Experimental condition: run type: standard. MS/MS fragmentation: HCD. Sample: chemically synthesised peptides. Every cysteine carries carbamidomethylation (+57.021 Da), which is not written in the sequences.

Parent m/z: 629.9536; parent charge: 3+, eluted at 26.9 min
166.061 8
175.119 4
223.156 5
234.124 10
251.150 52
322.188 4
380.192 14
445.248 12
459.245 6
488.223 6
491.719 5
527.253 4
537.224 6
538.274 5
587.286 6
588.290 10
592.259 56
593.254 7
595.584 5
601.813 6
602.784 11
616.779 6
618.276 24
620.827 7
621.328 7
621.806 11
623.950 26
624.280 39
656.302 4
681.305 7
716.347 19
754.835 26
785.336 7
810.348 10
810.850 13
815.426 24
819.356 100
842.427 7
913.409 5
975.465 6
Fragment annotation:
ion	m/z
y1	175.119
a2	223.156
b2	251.150
y2	322.188
b3	380.192
y3	459.245
y7^2+	488.223
b8^2+	537.224
y4	588.290
y13^3+	592.259
y9^2+	616.779
p-H2O^3+	623.950
p-NH3^3+	624.280
b5	656.302
y10^2+	681.305
y5	716.347
y11^2+	754.835
b6	785.336
y12-H2O^2+	810.348
y12-NH3^2+	810.850
y6	815.426
y12^2+	819.356
b7	913.409
Best match: LHEFEEQCVQEHFR (prob. 99%)
Modifications: only the fixed ones | Monoisotopic mass: 1886.8370 Da | Matched intensity: 76% | Observed mass: 1886.839 Da | Order taken from the database: none